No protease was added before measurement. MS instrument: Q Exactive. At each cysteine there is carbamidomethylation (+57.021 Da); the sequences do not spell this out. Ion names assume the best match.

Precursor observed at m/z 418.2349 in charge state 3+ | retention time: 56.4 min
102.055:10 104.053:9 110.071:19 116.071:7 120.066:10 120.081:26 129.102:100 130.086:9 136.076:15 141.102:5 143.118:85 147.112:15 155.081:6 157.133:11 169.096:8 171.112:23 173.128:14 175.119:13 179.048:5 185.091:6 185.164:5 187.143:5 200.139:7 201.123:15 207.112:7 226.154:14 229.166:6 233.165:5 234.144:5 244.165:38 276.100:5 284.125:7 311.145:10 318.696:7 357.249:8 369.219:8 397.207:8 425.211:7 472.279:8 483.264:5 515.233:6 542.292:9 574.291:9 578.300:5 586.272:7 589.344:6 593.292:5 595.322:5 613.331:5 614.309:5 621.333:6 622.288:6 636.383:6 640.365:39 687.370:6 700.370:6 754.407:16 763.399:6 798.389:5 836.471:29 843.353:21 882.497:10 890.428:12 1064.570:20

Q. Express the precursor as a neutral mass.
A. 1251.683 Da [(m/z − 1.00728) × 3].

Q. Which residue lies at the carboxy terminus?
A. K = lysine.

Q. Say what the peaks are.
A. y1+ = 147.112; y2+ = 244.165; y3+ = 357.249; y4+ = 472.279; y6+ = 640.365; y7+ = 754.407; y8+ = 882.497; b2+ = 171.112; b6+ = 613.331; y1-H2O+ = 129.102; y1-NH3+ = 130.086; y2-H2O+ = 226.154; y10-H2O+ = 1064.570; b6-H2O+ = 595.322; a2+ = 143.118; int PAD = 284.125; int PADL = 397.207; immonium E = 102.055

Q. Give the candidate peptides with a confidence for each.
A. AVEAKNPADLPK (confidence 99%)

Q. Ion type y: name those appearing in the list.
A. y1, y2, y3, y4, y6, y7 and y8.

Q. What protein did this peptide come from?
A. Elongation factor 2 (Eef2, P58252), residues 508 to 519.

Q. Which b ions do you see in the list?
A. b2 and b6.